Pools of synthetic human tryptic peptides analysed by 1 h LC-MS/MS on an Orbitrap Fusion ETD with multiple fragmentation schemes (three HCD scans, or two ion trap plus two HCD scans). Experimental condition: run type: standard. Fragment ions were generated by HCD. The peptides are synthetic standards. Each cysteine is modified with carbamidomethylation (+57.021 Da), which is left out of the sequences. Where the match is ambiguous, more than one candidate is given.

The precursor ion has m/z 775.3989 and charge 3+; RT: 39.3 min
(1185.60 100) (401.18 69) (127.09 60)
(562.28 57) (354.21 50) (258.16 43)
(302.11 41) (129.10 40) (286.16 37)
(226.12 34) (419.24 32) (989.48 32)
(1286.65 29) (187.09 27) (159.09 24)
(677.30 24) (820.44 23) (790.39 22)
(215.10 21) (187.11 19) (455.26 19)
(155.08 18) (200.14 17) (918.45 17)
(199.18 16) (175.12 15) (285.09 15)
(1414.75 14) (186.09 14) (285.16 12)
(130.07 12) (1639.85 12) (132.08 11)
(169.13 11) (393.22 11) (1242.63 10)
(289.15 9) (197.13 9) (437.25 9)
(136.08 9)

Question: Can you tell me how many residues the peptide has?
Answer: Number of residues: 21.

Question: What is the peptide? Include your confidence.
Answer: VWDVGQPGAKTPVAQLDCLNR - 0.99

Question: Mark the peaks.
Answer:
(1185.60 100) [y10+] (401.18 69) [b3+] (127.09 60) [internal-PG-CO]
(562.28 57) [y4+] (354.21 50) [internal-PGAK] (258.16 43) [a2+]
(302.11 41) [internal-WD] (129.10 40) [?] (286.16 37) [b2+]
(226.12 34) [internal-QP] (419.24 32) [?] (989.48 32) [y8+]
(1286.65 29) [y11+] (187.09 27) [?] (159.09 24) [immonium W]
(677.30 24) [y5+] (820.44 23) [y15++] (790.39 22) [y6+]
(215.10 21) [internal-DV] (187.11 19) [internal-DV-CO] (455.26 19) [internal-PGAKT]
(155.08 18) [internal-PG] (200.14 17) [internal-AK] (918.45 17) [y7+]
(199.18 16) [?] (175.12 15) [y1+] (285.09 15) [?]
(1414.75 14) [y12+] (186.09 14) [internal-GQ] (285.16 12) [internal-VGQ]
(130.07 12) [?] (1639.85 12) [y15+] (132.08 11) [?]
(169.13 11) [internal-PV-CO] (393.22 11) [?] (1242.63 10) [?]
(289.15 9) [?] (197.13 9) [internal-PV] (437.25 9) [?]
(136.08 9) [?]

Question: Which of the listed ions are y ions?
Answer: y1, y4, y5, y6, y7, y8, y10, y11, y12 and y15.

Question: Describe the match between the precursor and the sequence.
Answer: Compared with the calculated m/z (775.3987), the error amounts to +0.2 ppm.

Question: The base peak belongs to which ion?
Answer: You are looking at y10+ at m/z 1185.60, which corresponds to the last 10 residues (PVAQLDCLNR), charge 1+.

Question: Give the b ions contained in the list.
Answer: b2 and b3.